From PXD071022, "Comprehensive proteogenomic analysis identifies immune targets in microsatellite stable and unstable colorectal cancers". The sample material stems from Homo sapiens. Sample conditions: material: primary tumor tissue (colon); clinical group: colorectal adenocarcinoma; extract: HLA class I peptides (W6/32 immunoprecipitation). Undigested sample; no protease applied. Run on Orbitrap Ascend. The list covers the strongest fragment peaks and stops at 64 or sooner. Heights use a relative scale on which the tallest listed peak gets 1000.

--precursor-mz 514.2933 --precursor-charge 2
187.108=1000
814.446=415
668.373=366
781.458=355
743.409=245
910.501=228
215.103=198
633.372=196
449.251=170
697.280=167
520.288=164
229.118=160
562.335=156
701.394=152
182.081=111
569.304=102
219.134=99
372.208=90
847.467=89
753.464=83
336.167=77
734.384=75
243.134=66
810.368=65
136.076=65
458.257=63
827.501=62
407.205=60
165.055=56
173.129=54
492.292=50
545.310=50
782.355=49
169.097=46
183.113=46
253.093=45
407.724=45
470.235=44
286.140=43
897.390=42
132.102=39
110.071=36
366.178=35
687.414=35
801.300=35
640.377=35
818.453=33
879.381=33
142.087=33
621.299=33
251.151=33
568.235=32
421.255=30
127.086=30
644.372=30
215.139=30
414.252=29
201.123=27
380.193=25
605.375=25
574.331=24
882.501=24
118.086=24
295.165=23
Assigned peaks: 118.086 -> y1 +V, 470.235 -> b4, 569.304 -> b5 +V, 668.373 -> b6 +V, 781.458 -> b7 +L, 910.501 -> b8 +E, 229.118 -> y2-H2O, 640.377 -> a6, 753.464 -> a7, 882.501 -> a8
Interpretation: RPTDVVLEV 99%
Modifications: none
Chemical formula: C45H78N12O15
Calculated monoisotopic mass: 1026.5710 Da
Intensity explained: 22%
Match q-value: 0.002
Protein: Dimethyladenosine transferase (DIMT1, Q9UNQ2)
Protein positions: 55-63
Species: Homo sapiens
Precursor neutral mass: 1026.572 Da
Order not fixed by the main ion series: R1-D4
Another precursor seems to contribute: DVAPTHILY/2 at m/z 514.77, with 182.081 -> y1, 215.103 -> b2, 286.140 -> b3, 295.165 -> y2, 545.310 -> y4, 621.299 -> b6, 734.384 -> b7, 743.409 -> y6, 814.446 -> y7, 847.467 -> b8